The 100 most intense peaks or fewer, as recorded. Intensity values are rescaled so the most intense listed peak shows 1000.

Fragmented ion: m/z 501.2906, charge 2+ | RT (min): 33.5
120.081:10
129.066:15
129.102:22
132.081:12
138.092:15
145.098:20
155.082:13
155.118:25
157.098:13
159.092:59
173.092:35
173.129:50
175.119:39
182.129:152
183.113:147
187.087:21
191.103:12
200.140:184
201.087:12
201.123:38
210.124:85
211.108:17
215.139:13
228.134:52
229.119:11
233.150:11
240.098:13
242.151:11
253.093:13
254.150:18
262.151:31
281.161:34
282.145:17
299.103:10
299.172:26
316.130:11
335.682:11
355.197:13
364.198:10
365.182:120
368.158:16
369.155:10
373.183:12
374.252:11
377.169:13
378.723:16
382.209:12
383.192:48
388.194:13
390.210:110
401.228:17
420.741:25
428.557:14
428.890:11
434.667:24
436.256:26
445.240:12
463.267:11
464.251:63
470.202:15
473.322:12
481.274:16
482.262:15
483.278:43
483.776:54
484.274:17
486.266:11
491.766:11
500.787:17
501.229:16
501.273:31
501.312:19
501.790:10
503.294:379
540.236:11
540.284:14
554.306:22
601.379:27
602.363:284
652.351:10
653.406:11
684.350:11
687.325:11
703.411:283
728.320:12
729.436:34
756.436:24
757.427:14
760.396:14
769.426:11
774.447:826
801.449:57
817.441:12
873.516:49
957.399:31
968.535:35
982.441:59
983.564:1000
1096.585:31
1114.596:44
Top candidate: QVATVIQSR
Assignment confidence: firm, 99%
Mods: none | Elemental formula: C42H76N14O14 | Mass error: +0.1 ppm | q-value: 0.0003 | From protein: Vacuolar protein sorting-associated protein 35 (VPS35, Q96QK1) | Precursor neutral mass: 1000.567 Da | Order taken from the database: none
Annotated peaks:
774.447,y7
503.294,y4
602.363,y5
703.411,y6
200.140,a2
183.113,int TV-H2O
390.210,y3
210.124,b2-H2O
228.134,b2
173.129,int TV-CO
873.516,y8
383.192,b4-NH3
175.119,y1
201.123,int TV
173.092,int AT
281.161,b3-H2O
262.151,y2
299.172,b3
756.436,y7-H2O
145.098,int AT-CO
282.145,b3-NH3
211.108,b2-NH3
378.723,y7-H2O^2
481.274,b5-H2O
482.262,b5-NH3
757.427,y7-NH3
155.082,int AT-H2O
373.183,y3-NH3
382.209,b4-H2O
486.266,y4-NH3
242.151,int IQ

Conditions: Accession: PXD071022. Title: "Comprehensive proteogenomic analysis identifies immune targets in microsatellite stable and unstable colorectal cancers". The material is from Homo sapiens. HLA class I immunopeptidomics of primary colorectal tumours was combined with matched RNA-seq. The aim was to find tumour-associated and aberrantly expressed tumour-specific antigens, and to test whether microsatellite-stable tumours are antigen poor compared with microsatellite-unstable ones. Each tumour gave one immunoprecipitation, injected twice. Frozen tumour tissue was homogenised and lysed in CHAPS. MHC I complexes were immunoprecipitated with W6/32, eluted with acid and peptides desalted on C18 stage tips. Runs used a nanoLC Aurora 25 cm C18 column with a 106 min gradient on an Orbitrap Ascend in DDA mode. Sample conditions: material: primary tumor tissue (colon); clinical group: colorectal adenocarcinoma; extract: HLA class I peptides (W6/32 immunoprecipitation). Note that the peptides were measured with no protease digestion. The mass spectrometer was Orbitrap Ascend.